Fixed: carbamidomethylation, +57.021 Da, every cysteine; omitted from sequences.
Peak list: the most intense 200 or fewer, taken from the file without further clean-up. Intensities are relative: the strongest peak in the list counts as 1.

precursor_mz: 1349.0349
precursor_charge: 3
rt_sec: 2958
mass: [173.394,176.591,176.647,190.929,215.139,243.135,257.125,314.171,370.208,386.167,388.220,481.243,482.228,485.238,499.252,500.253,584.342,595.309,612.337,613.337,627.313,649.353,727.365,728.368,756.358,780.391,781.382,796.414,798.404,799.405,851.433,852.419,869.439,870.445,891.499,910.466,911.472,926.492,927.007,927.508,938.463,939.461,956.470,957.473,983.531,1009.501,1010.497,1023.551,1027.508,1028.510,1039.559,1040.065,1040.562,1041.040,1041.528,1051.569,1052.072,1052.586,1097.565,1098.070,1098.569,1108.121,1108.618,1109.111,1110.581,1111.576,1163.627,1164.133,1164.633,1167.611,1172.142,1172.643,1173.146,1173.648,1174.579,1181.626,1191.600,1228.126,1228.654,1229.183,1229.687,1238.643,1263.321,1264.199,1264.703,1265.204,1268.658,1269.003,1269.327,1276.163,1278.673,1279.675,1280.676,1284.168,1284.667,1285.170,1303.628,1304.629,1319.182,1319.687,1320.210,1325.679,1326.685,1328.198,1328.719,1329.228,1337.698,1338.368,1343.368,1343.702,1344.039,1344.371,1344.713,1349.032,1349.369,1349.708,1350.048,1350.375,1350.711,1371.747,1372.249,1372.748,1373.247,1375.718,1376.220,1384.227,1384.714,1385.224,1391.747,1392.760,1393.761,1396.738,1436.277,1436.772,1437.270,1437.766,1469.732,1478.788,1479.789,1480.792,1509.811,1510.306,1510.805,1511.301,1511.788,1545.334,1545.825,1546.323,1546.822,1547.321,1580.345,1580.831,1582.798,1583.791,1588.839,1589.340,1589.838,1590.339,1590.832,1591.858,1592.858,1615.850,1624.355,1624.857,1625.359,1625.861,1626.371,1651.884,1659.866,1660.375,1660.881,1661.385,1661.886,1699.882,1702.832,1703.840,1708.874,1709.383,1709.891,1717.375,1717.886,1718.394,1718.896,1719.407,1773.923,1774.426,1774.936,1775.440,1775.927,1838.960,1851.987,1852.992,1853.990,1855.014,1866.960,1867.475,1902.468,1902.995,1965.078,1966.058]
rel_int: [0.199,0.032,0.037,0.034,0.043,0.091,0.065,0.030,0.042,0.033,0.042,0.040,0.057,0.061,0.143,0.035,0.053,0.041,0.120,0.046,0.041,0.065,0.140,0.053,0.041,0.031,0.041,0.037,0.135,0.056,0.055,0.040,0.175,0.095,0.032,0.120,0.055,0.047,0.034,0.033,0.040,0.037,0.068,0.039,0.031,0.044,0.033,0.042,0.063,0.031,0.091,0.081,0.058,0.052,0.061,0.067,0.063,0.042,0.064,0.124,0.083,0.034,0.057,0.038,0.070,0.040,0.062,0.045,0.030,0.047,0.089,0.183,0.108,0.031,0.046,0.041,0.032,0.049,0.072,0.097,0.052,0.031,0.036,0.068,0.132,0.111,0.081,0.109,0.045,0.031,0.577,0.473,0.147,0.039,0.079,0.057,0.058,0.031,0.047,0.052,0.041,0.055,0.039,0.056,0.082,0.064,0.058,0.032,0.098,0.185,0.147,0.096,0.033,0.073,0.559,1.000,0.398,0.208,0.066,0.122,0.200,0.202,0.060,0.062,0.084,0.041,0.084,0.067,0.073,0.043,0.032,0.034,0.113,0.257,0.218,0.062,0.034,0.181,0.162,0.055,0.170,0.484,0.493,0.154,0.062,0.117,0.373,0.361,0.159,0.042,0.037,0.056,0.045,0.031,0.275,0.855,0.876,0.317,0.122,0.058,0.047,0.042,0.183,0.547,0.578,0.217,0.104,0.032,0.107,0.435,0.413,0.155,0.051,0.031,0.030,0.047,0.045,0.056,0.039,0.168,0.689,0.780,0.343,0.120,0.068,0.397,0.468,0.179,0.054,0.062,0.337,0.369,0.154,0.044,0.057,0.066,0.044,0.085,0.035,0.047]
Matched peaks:
1589.838 y_30^2+ 2nd isotope
1589.340 y_30^2+ isotope
1625.359 y_31^2+ 2nd isotope
1278.673 y_13
1624.857 y_31^2+ isotope
1510.805 y_28^2+ 2nd isotope
1510.306 y_28^2+ isotope
1279.675 y_13 isotope
1545.825 y_29^2+ isotope
1852.992 y_18 isotope
1546.323 y_29^2+ 2nd isotope
1851.987 y_18
1590.339 y_30^2+ 3rd isotope
1588.839 y_30^2+
1436.772 y_27^2+ isotope
1437.270 y_27^2+ 2nd isotope
1625.861 y_31^2+ 3rd isotope
1372.748 y_26^2+ 2nd isotope
1372.249 y_26^2+ isotope
1343.702 precursor-NH3^3+ isotope
1624.355 y_31^2+
1172.643 y_22^2+ isotope
1478.788 y_15
869.439 b_9
1509.811 y_28^2+
1717.375 y_33^2+
1479.789 y_15 isotope
1546.822 y_29^2+ 3rd isotope
1853.990 y_18 2nd isotope
1511.301 y_28^2+ 3rd isotope
1344.039 precursor-NH3^3+ 2nd isotope
1280.676 y_13 2nd isotope
499.252 b_5
727.365 b_7
798.404 b_8
1264.703 y_24^2+ isotope
1098.070 b_21^2+ isotope
1371.747 y_26^2+
612.337 b_6
910.466 y_9
1545.334 y_29^2+
1436.277 y_27^2+
1265.204 y_24^2+ 2nd isotope
1173.146 y_22^2+ 2nd isotope
1659.866 y_32^2+
1343.368 precursor-NH3^3+
1344.371 precursor-NH3^3+ 3rd isotope
870.445 b_9 isotope
243.135 b_2
1172.142 y_22^2+
1376.220 b_26-NH3^2+ isotope
1098.569 b_21^2+ 2nd isotope
1284.667 b_24^2+ isotope
1391.747 y_14
1349.032 precursor^3+
1110.581 y_11
1773.923 y_34^2+
1264.199 y_24^2+
956.470 b_10
1051.569 y_20^2+
257.125 internal AGQ
649.353 y_7
1097.565 b_21^2+
1052.072 y_20^2+ isotope
1027.508 b_11
1437.766 y_27^2+ 3rd isotope
1375.718 b_26-NH3^2+
1373.247 y_26^2+ 3rd isotope
1591.858 y_16
1303.628 b_13
1285.170 b_24^2+ 2nd isotope
1108.618 y_21^2+ isotope
482.228 b_5-NH3
1709.383 y_33-NH3^2+ isotope
799.405 b_8 isotope
1480.792 y_15 2nd isotope
911.472 y_9 isotope
851.433 b_9-H2O
728.368 b_7 isotope
584.342 a_6
926.492 y_18^2+
1703.840 b_17 isotope
1592.858 y_16 isotope
1174.579 b_12
613.337 b_6 isotope
1708.874 y_33-NH3^2+
1009.501 b_11-H2O
215.139 a_2
1392.760 y_14 isotope
370.208 internal AGQL
1615.850 y_31-NH3^2+
1023.551 y_10
1181.626 y_12
781.382 b_8-NH3
1384.227 b_26^2+
595.309 b_6-NH3
852.419 b_9-NH3
938.463 b_10-H2O
1111.576 y_11 isotope
481.243 b_5-H2O
1284.168 b_24^2+
1709.891 y_33-NH3^2+ 2nd isotope
957.473 b_10 isotope
1109.111 y_21^2+ 2nd isotope
796.414 y_8
939.461 b_10-H2O isotope
1965.078 y_19
500.253 b_5 isotope
1108.121 y_21^2+
1010.497 b_11-H2O isotope
386.167 internal EAGQ
1393.761 y_14 2nd isotope
1304.629 b_13 isotope
1173.648 y_22^2+ 3rd isotope
1028.510 b_11 isotope
780.391 b_8-H2O
314.171 b_3
1702.832 b_17
Leading candidate: LEAGQLDAASAFESQAIQLHLPYISLPASINFGSSSLAK [0.99]
Elemental formula: C182H286N46O58 | Theoretical neutral mass: 4044.0844 Da | Mass error: -0.4 ppm | Matched intensity: 61% | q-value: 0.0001 | Neutral mass: 4044.083 Da

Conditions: Organism of origin: Ferrimicrobium acidiphilum DSM 19497. Sample conditions: run type: fraction series; strain: DSM 19497; material: cells; fraction: basic reverse phase fraction 05. Protein cleavage by trypsin. Acquisition: HCD on Orbitrap Fusion.